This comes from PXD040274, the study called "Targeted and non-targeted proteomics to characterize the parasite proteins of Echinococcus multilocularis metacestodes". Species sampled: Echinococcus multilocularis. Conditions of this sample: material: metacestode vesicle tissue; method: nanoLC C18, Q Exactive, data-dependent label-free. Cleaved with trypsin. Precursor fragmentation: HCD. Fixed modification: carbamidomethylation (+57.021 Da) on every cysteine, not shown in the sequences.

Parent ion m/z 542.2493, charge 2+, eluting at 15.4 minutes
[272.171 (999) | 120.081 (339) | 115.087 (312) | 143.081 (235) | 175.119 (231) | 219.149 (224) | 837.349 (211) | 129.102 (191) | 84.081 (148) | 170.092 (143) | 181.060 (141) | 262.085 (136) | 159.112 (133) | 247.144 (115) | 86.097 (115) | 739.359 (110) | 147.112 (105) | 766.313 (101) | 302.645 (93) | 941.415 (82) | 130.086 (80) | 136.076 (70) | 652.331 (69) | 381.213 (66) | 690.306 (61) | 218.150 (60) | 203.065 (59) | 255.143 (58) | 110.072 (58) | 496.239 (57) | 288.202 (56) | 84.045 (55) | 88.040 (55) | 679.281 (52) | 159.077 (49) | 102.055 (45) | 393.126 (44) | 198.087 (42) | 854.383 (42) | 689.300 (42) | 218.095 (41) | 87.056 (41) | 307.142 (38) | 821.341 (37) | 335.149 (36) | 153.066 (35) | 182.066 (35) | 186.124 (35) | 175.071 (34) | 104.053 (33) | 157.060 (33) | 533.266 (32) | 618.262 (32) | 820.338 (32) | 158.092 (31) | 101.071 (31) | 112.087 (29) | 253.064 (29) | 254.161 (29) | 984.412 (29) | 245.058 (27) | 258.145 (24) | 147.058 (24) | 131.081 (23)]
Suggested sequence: AASDSGVDYAK
How sure: 0.99
Modifications: none | Elemental formula: C45H70N12O19 | Calculated mass: 1082.4880 Da | Error: -3.7 ppm | Bond coverage: 8 of 10 | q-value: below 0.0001 | Protein match: Tryptophan--tRNA ligase, cytoplasmic (EmuJ_000394100, A0A068XWZ2) | Location: 16-26 | Measured neutral mass: 1082.484 Da | Order not fixed by the main ion series: G6-V7
Peak annotations:
[272.171 (999) (?) | 120.081 (339) (?) | 115.087 (312) (a2) | 143.081 (235) (b2) | 175.119 (231) (?) | 219.149 (224) (?) | 837.349 (211) (?) | 129.102 (191) (y1-H2O) | 84.081 (148) (K-NH3 immonium) | 170.092 (143) (?) | 181.060 (141) (?) | 262.085 (136) (?) | 159.112 (133) (?) | 247.144 (115) (?) | 86.097 (115) (?) | 739.359 (110) (y7) | 147.112 (105) (y1) | 766.313 (101) (?) | 302.645 (93) (?) | 941.415 (82) (y9) | 130.086 (80) (y1-NH3) | 136.076 (70) (Y immonium) | 652.331 (69) (y6) | 381.213 (66) (y3) | 690.306 (61) (?) | 218.150 (60) (y2) | 203.065 (59) (?) | 255.143 (58) (?) | 110.072 (58) (?) | 496.239 (57) (y4) | 288.202 (56) (?) | 84.045 (55) (?) | 88.040 (55) (D immonium) | 679.281 (52) (?) | 159.077 (49) (?) | 102.055 (45) (?) | 393.126 (44) (?) | 198.087 (42) (?) | 854.383 (42) (y8) | 689.300 (42) (?) | 218.095 (41) (?) | 87.056 (41) (?) | 307.142 (38) (?) | 821.341 (37) (?) | 335.149 (36) (?) | 153.066 (35) (?) | 182.066 (35) (?) | 186.124 (35) (?) | 175.071 (34) (?) | 104.053 (33) (?) | 157.060 (33) (?) | 533.266 (32) (?) | 618.262 (32) (?) | 820.338 (32) (?) | 158.092 (31) (?) | 101.071 (31) (?) | 112.087 (29) (?) | 253.064 (29) (?) | 254.161 (29) (?) | 984.412 (29) (?) | 245.058 (27) (?) | 258.145 (24) (?) | 147.058 (24) (?) | 131.081 (23) (?)]
Another precursor seems to contribute: NM(ox)MAACDPR (2+), giving y1 = 175.119, b2 = 262.085, y2 = 272.171, b3 = 393.126, y5 = 618.262, y6 = 689.300, y7 = 820.338